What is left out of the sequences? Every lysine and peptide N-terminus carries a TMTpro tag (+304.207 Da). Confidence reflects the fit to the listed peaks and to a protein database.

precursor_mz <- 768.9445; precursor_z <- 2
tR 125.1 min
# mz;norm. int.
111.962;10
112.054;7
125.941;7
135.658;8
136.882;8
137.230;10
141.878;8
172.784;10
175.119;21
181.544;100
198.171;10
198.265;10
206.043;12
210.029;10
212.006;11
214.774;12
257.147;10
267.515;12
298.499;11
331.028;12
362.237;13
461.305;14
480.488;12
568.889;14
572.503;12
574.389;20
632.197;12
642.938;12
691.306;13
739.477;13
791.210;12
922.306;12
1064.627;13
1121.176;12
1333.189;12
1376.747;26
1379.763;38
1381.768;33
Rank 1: GVLFASGQNLAR
How sure: fairly confident, 90%
Molecular formula: C62[13C]7H114N18[15N]2O19 | Theoretical neutral mass: 1535.8745 Da | Precursor mass error: -0.0 ppm | Matched intensity: 11% | Cleavages seen: 4 of 11 | From protein: Cytosol aminopeptidase (Lap3, Q9CPY7) | Residues: 189-200
Identified fragments: y(1) = 175.119, b(1) = 362.237, b(2) = 461.305, b(3) = 574.389

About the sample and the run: The analysed material came from Mus musculus. The peptides come from proteins digested with trypsin. Acquisition was done on Orbitrap Fusion.